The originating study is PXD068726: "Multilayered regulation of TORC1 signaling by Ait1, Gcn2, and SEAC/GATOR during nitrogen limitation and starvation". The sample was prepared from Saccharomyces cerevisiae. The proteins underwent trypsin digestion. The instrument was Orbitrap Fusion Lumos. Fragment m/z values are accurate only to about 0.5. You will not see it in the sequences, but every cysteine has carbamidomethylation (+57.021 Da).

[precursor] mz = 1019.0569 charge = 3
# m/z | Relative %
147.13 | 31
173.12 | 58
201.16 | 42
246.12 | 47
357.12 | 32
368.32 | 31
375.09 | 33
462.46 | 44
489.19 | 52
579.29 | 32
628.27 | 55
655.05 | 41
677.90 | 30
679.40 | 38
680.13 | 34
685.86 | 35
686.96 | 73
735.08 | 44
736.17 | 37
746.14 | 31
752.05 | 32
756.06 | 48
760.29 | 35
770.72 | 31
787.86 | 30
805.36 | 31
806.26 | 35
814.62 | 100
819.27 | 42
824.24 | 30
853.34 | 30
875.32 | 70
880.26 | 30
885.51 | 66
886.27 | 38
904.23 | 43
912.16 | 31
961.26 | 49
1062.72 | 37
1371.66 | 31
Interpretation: ES[Phospho]VHNHS[Phospho]DGDDVDIPM[Oxidation]DDSPVNEEAR, 40%; else ES[Phospho]VHNHSDGDDVDIPM[Oxidation]DDS[Phospho]PVNEEAR, 30%; else ESVHNHS[Phospho]DGDDVDIPM[Oxidation]DDS[Phospho]PVNEEAR, 20%
The site of the modification is ambiguous.
Organism: Saccharomyces cerevisiae | Precursor neutral mass: 3054.149 Da
Fragment assignments (best match): y(7) 814.62, b(11)-H3PO4^2 628.27, b(25)^3 961.26, y(2) 246.12, y(3) 375.09, b(7)-H3PO4 853.34